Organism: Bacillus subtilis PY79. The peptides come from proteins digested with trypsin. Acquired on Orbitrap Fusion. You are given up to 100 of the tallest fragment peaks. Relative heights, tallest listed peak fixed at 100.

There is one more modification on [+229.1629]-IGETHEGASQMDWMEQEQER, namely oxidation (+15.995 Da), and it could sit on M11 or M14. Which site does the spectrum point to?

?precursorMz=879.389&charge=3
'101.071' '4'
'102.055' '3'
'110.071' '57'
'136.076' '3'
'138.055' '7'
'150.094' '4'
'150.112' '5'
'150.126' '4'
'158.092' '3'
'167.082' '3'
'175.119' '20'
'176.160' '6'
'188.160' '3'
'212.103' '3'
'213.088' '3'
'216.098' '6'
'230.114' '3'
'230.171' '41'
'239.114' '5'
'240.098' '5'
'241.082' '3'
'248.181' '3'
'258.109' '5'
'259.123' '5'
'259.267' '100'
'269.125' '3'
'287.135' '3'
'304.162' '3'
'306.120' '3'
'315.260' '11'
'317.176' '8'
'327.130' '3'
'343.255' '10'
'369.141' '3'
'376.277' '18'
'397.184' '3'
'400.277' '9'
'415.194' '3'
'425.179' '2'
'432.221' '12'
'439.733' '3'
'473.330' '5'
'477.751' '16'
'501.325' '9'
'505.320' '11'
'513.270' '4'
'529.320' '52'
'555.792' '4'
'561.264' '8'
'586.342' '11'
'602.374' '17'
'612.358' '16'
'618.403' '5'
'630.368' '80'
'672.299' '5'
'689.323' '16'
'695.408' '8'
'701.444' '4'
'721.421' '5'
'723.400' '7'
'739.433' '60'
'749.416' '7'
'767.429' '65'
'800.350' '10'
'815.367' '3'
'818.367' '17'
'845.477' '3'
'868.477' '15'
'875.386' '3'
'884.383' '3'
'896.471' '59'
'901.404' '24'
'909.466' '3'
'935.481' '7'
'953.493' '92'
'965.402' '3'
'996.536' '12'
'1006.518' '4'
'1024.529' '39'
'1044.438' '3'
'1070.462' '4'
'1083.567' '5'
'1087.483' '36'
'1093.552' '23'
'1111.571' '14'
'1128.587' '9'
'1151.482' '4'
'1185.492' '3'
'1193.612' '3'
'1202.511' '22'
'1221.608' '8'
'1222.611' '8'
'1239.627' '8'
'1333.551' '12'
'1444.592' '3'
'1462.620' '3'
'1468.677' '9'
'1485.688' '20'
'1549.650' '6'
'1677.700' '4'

Judged by y(8) at 1151.482 and b(12) at 1485.688, the fit is to M14 and not to M11. Result: site M14, [+229.1629]-IGETHEGASQMDWM[+15.9949]EQEQER.

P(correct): 99%
Fragment assignments:
101.071	immonium Q
102.055	immonium E
110.071	immonium H
158.092	y(1)-17
175.119	y(1)
216.098	internal-SQ
230.114	internal-EQ-28
230.171	cleaved tag
239.114	internal-TH
240.098	internal-EQ-18
258.109	internal-EQ
287.135	y(2)-17
304.162	y(2)
315.260	a(1)
343.255	b(1)
400.277	b(2)
415.194	y(3)-17
425.179	internal-GETH
432.221	y(3)
439.733	b(6)-18^2
501.325	a(3)
529.320	b(3)
561.264	y(4)
602.374	a(4)
612.358	b(4)-18
630.368	b(4)
672.299	y(5)-17
689.323	y(5)
739.433	a(5)
749.416	b(5)-18
767.429	b(5)
800.350	y(6)-18
818.367	y(6)
868.477	a(6)
896.471	b(6)
901.404	y(7)-64
935.481	b(7)-18
953.493	b(7)
965.402	y(7)
996.536	a(8)
1006.518	b(8)-18
1024.529	b(8)
1083.567	a(9)
1087.483	y(8)-64
1093.552	b(9)-18
1111.571	b(9)
1151.482	y(8)
1202.511	y(9)-64
1221.608	b(10)-18
1222.611	b(10)-18 isotope
1239.627	b(10)
1333.551	y(10)-64
1485.688	b(12)